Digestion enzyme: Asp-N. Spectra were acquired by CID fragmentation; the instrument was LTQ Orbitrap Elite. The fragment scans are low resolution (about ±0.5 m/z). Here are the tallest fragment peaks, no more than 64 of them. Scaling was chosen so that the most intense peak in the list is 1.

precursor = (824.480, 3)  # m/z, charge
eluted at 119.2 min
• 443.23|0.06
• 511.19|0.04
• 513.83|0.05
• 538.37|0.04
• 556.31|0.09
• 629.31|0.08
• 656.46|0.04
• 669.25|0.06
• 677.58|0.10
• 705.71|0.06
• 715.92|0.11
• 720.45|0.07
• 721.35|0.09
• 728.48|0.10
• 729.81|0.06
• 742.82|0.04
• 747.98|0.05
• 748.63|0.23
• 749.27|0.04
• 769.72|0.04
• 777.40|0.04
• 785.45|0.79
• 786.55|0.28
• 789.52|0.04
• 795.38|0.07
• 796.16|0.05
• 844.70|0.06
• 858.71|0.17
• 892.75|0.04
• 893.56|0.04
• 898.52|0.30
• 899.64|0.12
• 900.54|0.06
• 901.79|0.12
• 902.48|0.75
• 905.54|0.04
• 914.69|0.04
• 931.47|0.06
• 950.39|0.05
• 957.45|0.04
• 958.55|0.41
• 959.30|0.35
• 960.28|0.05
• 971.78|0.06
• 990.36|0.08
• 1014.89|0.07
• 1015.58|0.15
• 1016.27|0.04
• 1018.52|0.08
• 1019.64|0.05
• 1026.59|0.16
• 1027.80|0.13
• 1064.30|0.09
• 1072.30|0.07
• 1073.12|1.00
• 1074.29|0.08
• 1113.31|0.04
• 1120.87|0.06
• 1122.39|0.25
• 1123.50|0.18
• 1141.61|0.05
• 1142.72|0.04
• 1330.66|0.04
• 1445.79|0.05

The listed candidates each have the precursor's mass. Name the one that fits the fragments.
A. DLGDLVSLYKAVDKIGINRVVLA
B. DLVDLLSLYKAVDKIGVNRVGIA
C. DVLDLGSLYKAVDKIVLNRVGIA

Final answer: B, DLVDLLSLYKAVDKIGVNRVGIA.

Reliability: 99%
Fragment annotation:
m/z 443.23: b4
m/z 513.83: y10^2
m/z 556.31: b5
m/z 629.31: y6
m/z 656.46: y13^2
m/z 669.25: b6
m/z 720.45: y14^2
m/z 728.48: y7
m/z 748.63: y21^3
m/z 785.45: y8
m/z 786.55: y8 iso1
m/z 858.71: y16^2
m/z 898.52: y9
m/z 899.64: y9 iso1
m/z 902.48: y17^2
m/z 958.55: y18^2
m/z 1015.58: y19^2
m/z 1026.59: y10
m/z 1073.12: y20^2
m/z 1122.39: y21^2
m/z 1141.61: y11
m/z 1330.66: b12
m/z 1445.79: b13